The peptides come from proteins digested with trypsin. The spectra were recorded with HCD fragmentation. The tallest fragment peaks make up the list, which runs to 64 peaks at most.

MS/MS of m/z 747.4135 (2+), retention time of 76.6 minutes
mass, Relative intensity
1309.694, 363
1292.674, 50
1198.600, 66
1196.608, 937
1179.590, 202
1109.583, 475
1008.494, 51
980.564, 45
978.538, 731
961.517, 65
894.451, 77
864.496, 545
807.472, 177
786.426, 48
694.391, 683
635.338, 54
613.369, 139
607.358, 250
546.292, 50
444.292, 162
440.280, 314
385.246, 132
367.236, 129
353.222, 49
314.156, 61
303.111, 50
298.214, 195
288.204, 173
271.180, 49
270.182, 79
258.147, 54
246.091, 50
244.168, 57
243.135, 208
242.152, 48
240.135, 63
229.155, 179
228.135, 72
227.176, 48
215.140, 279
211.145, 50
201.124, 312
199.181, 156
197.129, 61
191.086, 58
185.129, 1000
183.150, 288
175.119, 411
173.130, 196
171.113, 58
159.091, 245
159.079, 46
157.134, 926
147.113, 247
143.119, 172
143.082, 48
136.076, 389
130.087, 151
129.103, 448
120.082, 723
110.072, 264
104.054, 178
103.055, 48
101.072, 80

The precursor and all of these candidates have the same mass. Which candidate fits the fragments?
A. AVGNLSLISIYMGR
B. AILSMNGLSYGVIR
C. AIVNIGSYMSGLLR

Answer: B
b and y ions matched: 3 for A, 14 for B and 4 for C.

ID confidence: very high
Annotation: {"175.119": "y(1)+", "288.204": "y(2)+", "444.292": "y(4)+", "607.358": "y(5)+", "694.391": "y(6)+", "807.472": "y(7)+", "864.496": "y(8)+", "978.538": "y(9)+", "1109.583": "y(10)+", "1196.608": "y(11)+", "1309.694": "y(12)+", "185.129": "b(2)+", "298.214": "b(3)+", "385.246": "b(4)+", "271.180": "y(2)-NH3+", "961.517": "y(9)-NH3+", "546.292": "y(10)-H2O++", "1179.590": "y(11)-NH3+", "1292.674": "y(12)-NH3+", "367.236": "b(4)-H2O+", "157.134": "a(2)+", "143.119": "internal GL-CO", "171.113": "internal GL", "173.130": "internal LS-CO", "199.181": "internal IL-CO", "201.124": "internal LS", "227.176": "internal IL", "240.135": "internal GLS-H2O", "246.091": "internal MN", "258.147": "internal GLS", "270.182": "internal GVI", "303.111": "internal MNG", "104.054": "immonium M", "136.076": "immonium Y"}